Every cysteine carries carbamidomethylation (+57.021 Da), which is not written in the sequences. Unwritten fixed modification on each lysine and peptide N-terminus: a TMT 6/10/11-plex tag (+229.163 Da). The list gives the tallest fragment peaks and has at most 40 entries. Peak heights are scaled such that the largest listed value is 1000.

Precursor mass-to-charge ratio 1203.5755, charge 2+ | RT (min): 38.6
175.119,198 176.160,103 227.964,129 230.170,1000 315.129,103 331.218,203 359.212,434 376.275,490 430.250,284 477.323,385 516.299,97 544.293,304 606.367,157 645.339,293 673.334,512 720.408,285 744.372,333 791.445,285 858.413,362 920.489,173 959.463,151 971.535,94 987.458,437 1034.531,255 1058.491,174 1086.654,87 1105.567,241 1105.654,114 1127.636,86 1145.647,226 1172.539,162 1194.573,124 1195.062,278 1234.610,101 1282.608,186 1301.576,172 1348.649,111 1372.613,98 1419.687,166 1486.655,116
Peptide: EANEANEANEANEANETK (secure)
Elemental formula: C91[13C]8H158N26[15N]2O41; Monoisotopic mass: 2405.1348 Da; Error: +0.7 ppm; Intensity explained: 87%; Bond coverage: 17 of 17; Taxon: Drosophila melanogaster; Measured neutral mass: 2405.136 Da
Ions assigned:
230.17  tag ion
315.13  internal ANE
331.22  a(1)
359.21  b(1)
376.28  y(1)
430.25  b(2)
477.32  y(2)
516.30  a(3)
544.29  b(3)
606.37  y(3)
645.34  a(4)
673.33  b(4)
720.41  y(4)
744.37  b(5)
791.45  y(5)
858.41  b(6)
920.49  y(6)
959.46  a(7)
987.46  b(7)
1034.53  y(7)
1058.49  b(8)
1105.57  y(8)
1172.54  b(9)
1194.57  precursor-18(2+)
1195.06  precursor-17(2+)
1234.61  y(9)
1301.58  b(10)
1348.65  y(10)
1372.61  b(11)
1419.69  y(11)
1486.66  b(12)

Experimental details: The sample was taken from Drosophila melanogaster. Sample conditions: material: embryos; time: 18-24 h after egg laying; extract: anti-HA immunoprecipitation; mixed conditions: BRWD3-HA IP and Oregon-R control IP, 3 replicates each. Digest: trypsin. Acquisition: HCD on Orbitrap Fusion.